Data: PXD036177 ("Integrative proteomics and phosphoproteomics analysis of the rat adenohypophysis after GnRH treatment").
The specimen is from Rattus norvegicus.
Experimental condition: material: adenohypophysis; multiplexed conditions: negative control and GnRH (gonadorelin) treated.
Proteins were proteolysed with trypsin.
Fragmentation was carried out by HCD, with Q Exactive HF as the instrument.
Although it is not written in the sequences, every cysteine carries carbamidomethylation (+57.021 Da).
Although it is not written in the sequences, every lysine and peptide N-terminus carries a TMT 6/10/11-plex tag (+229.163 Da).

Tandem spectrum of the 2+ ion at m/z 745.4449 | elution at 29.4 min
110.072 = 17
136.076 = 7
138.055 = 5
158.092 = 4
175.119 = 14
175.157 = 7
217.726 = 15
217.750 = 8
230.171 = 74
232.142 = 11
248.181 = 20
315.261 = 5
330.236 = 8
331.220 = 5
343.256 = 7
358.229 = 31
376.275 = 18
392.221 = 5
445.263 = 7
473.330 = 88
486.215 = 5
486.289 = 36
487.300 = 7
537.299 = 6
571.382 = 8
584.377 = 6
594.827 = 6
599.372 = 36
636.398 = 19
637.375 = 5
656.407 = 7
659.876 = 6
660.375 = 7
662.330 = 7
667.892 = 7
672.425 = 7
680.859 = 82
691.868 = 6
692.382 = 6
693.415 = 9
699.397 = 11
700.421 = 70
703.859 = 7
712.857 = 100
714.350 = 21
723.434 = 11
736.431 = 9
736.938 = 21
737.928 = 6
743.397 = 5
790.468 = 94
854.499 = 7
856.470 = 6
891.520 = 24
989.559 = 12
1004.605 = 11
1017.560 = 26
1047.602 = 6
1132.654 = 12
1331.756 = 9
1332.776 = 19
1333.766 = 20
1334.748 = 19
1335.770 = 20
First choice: QQLTPGYPK
Certainty: high
Mods: only the fixed ones
Calculated monoisotopic mass: 1488.8706 Da
Intensity explained: 52%
Cleavages seen: 8 of 8
Neutral mass: 1488.875 Da
Stretches of unproven order: none
Interpreted peaks: y5 at 790.468, y2 at 473.330, whole tag at 230.171, b4 at 700.421, b2 at 486.289, b3 at 599.372, b1 at 358.229, b7 at 1017.560, y6 at 891.520, precursor-NH3++ at 736.938, y3 at 636.398, y1 at 376.275, y8 at 1132.654, a7 at 989.559, y7 at 1004.605, y4 at 693.415, a3 at 571.382, a1 at 330.236, imm(Y) at 136.076, b6 at 854.499, a4 at 672.425